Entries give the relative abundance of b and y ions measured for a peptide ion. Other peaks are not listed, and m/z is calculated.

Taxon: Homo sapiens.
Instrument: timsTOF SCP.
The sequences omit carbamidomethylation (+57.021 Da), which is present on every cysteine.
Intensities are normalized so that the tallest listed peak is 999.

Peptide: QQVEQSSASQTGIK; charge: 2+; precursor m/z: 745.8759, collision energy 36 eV
257.124|423 [b2+]
260.197|248 [y2+]
317.218|449 [y3+]
356.193|999 [b3+]
418.266|486 [y4+]
485.235|486 [b4+]
546.325|433 [y5+]
613.294|148 [b5+]
633.357|333 [y6+]
700.326|476 [b6+]
704.394|333 [y7+]
787.358|270 [b7+]
791.426|893 [y8+]
858.395|48 [b8+]
878.458|756 [y9+]
1006.516|380 [y10+]
1135.559|243 [y11+]
1234.627|439 [y12+]

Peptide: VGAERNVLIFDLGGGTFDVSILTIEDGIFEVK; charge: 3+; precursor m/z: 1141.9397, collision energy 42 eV
522.292|438 [y4+]
607.830|931 [b11++]
726.389|664 [b7+]
807.425|431 [y7+]
839.473|62 [b8+]
912.985|999 [y16++]
936.467|766 [y8+]
981.010|527 [b19++]
992.020|390 [y18++]
1024.526|417 [b20++]
1099.626|390 [b10+]
1137.610|500 [b22++]
1150.599|643 [y10+]
1263.683|410 [y11+]
1327.737|171 [b12+]
1463.799|383 [y13+]

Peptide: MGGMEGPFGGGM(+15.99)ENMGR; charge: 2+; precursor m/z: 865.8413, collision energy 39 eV
363.181|999 [y3+]
377.131|700 [b4+]
477.224|480 [y4+]
506.174|645 [b5+]
563.195|629 [b6+]
606.266|967 [y5+]
807.316|763 [b8+]
810.323|519 [y7+]
864.338|904 [b9+]
867.345|795 [y8+]
924.366|150 [y9+]
1125.416|511 [b12+]
1225.509|173 [y12+]

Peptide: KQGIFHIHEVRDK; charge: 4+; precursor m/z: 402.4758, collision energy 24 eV
262.140|849 [y2+]
356.200|763 [b6++]
392.209|999 [y6++]
418.241|692 [y3+]
448.751|628 [y7++]
517.281|892 [y8++]
517.309|143 [y4+]
574.335|350 [b5+]
590.815|649 [y9++]
646.352|571 [y5+]
647.357|856 [y10++]
711.394|385 [b6+]
783.411|278 [y6+]
896.495|820 [y7+]

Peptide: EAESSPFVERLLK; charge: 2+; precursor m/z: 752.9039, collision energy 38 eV
260.197|788 [y2+]
330.130|632 [b3+]
417.162|852 [b4+]
529.382|586 [y4+]
601.246|788 [b6+]
658.425|871 [y5+]
748.315|586 [b7+]
757.493|687 [y6+]
904.561|999 [y7+]
976.426|440 [b9+]
1001.614|706 [y8+]
1088.646|330 [y9+]
1175.678|495 [y10+]
1245.611|348 [b11+]
1358.695|687 [b12+]

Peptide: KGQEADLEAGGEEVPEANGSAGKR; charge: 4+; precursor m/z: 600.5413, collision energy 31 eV
431.272|471 [y4+]
443.225|453 [b4+]
445.228|430 [y9++]
471.730|598 [b9++]
493.754|999 [y10++]
500.241|588 [b10++]
528.751|784 [b11++]
575.326|681 [y6+]
607.810|467 [y12++]
629.289|252 [b6+]
657.794|710 [b13++]
672.331|523 [y13++]
689.369|42 [y7+]
729.353|537 [y15++]
742.373|224 [b7+]
760.406|331 [y8+]
764.871|411 [y16++]
871.416|406 [b8+]
889.449|350 [y9+]
986.501|345 [y10+]
1056.496|201 [b11+]
1085.570|556 [y11+]

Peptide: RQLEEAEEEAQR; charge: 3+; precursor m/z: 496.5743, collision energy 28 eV
285.167|265 [b2+]
303.178|232 [y2+]
374.215|382 [y3+]
398.251|759 [b3+]
493.233|372 [b8++]
503.257|999 [y4+]
527.294|552 [b4+]
632.300|652 [y5+]
656.336|952 [b5+]
657.302|67 [b11++]
666.307|195 [y11++]
727.373|390 [b6+]
761.342|355 [y6+]
832.380|167 [y7+]
856.416|240 [b7+]
961.422|117 [y8+]
985.458|205 [b8+]
1090.465|142 [y9+]

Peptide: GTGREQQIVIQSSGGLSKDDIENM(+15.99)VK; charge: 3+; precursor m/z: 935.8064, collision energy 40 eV
435.725|868 [b8++]
507.260|261 [y4+]
597.787|555 [y10++]
629.300|829 [b6+]
682.840|999 [y12++]
757.359|614 [b7+]
864.413|333 [y7+]
870.443|496 [b8+]
979.440|424 [y8+]
1029.016|561 [b20++]
1082.595|431 [b10+]
1085.559|483 [b21++]